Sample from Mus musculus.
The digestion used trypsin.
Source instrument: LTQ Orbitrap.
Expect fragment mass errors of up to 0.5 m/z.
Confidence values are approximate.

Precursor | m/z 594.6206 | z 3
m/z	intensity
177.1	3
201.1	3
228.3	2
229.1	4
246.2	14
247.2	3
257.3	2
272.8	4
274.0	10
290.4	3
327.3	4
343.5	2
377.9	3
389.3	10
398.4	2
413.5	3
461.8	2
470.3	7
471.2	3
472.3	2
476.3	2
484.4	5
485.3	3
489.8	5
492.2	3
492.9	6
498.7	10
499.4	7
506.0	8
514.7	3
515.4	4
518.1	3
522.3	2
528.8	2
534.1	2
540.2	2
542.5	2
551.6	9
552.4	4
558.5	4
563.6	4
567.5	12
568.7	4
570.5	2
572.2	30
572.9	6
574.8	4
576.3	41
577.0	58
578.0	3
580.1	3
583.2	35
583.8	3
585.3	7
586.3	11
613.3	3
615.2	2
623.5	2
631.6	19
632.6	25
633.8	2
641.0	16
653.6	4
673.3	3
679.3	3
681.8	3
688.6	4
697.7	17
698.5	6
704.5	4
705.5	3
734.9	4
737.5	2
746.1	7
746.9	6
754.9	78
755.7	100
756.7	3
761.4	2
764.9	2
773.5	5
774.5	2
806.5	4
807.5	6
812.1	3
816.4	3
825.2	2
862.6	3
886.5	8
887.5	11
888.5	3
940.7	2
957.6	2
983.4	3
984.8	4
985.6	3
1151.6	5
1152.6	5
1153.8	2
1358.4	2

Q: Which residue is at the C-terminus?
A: Lysine (K).

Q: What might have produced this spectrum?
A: C(+57.02)IDLEPDNATTYVHK(+6.02) (secure)

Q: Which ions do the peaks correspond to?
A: 246.2: a2; 274.0: b2; 290.4: y2; 389.3: y3 or b3; 567.5: y10-H2O^2+; 576.3: y10^2+; 613.3: b5-H2O; 631.6: b5; 641.0: y11^2+; 653.6: y5; 697.7: y12^2+ or b12^2+; 754.9: y13^2+; 957.6: b8; 1151.6: y10; 1152.6: y10 13C

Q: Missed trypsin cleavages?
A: Zero missed sites.

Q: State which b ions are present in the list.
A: b2, b5 and b8.

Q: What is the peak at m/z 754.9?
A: Ion y13^2+ is the peak at m/z 754.9: the last 13 residues (DLEPDNATTYVHK), charge 2+.